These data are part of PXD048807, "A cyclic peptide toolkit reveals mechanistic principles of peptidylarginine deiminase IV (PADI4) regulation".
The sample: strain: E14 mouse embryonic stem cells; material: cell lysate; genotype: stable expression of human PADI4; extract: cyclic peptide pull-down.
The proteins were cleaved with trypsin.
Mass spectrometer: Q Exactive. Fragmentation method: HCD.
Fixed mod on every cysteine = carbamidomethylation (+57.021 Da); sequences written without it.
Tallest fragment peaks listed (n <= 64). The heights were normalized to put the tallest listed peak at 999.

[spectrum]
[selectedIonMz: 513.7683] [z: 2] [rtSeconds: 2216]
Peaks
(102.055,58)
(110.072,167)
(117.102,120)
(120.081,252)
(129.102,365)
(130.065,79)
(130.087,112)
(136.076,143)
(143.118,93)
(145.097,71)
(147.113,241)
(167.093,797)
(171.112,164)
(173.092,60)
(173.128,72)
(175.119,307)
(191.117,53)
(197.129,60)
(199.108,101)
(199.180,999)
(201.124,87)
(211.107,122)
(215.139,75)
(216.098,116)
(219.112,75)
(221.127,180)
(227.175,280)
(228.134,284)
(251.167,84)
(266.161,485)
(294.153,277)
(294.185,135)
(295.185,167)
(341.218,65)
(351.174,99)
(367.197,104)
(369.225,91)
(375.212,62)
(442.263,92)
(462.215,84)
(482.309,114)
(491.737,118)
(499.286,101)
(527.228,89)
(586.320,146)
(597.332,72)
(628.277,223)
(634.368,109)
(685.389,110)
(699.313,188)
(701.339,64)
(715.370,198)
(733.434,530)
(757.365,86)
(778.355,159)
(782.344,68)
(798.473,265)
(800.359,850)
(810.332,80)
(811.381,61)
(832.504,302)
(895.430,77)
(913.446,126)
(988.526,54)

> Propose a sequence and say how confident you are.
LLTATCGYK
Reliability: confident

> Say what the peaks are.
m/z 129.102: y1-H2O+
m/z 130.087: y1-NH3+
m/z 136.076: Y immonium
m/z 147.113: y1+
m/z 199.180: a2+
m/z 227.175: b2+
m/z 367.197: y3+
m/z 527.228: y4+
m/z 628.277: y5+
m/z 699.313: y6+
m/z 782.344: y7-H2O+
m/z 800.359: y7+
m/z 895.430: y8-H2O+
m/z 913.446: y8+

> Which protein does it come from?
Integrator complex subunit 1 (Ints1, Q6P4S8), residues 355 to 363.

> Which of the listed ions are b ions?
b2.

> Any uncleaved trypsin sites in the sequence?
None.